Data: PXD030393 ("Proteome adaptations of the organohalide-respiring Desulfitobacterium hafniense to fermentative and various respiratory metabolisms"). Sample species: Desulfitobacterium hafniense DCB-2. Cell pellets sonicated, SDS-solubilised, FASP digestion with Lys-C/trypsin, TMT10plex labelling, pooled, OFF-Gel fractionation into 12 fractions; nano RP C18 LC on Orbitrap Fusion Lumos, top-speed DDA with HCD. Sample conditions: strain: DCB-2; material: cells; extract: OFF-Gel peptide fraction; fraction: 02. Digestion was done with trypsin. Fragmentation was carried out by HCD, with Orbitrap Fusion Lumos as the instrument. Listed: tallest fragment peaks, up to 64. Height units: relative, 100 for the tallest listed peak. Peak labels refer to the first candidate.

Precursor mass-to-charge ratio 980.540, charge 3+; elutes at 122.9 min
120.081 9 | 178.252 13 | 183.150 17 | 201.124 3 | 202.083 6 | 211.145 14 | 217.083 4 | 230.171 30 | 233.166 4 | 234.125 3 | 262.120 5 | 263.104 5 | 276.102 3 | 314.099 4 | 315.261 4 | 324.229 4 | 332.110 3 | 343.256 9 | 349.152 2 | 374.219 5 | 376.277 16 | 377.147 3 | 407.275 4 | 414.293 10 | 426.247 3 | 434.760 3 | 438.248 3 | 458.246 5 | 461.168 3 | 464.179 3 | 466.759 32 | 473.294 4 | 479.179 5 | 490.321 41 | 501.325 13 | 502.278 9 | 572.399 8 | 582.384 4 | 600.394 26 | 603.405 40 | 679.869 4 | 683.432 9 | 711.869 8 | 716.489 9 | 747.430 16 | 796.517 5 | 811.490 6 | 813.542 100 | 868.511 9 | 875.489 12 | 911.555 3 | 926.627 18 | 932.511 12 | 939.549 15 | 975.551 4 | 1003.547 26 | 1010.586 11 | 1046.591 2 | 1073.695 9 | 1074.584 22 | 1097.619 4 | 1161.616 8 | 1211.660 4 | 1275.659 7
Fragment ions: 813.542 -> y5 | 490.321 -> y2 | 603.405 -> y3 | 230.171 -> whole tag | 600.394 -> b4 | 1003.547 -> b8 | 1074.584 -> b9 | 926.627 -> y6 | 183.150 -> int LP-28 | 376.277 -> y1 | 747.430 -> b5 | 939.549 -> b8-64 | 211.145 -> int LP | 501.325 -> b3 | 875.489 -> b6 | 932.511 -> b7 | 1010.586 -> b9-64 | 414.293 -> b2 | 343.256 -> b1 | 683.432 -> b5-64 | 120.081 -> imm F | 1073.695 -> y7 | 716.489 -> y4 | 868.511 -> b7-64 | 1161.616 -> b10 | 572.399 -> a4 | 1275.659 -> b11 | 811.490 -> b6-64 | 202.083 -> int SN | 263.104 -> int FD | 262.120 -> int NF | 796.517 -> y5-17 | 479.179 -> int FDTD | 407.275 -> y5^2 | 1097.619 -> b10-64 | 1211.660 -> b11-64 | 315.261 -> a1 | 582.384 -> b4-18 | 975.551 -> a8 | 324.229 -> int LPI | 314.099 -> int DTD-18 | 217.083 -> int DT | 473.294 -> y2-17 | 332.110 -> int DTD | 276.102 -> int M(ox)Q | 234.125 -> int NF-28 | 464.179 -> int SNFD | 377.147 -> int NFD | 1046.591 -> a9 | 349.152 -> int SNF
Peptide candidates:
  (tmt)-IASVM(ox)QGAASNFDTDLFLPIINK(tmt) (99%)
Calculated mass: 2938.5880 Da | Share of listed intensity explained: 86% | Bonds covered: 18 of 22 | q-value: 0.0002 | Residues the ladder does not order: F12-L16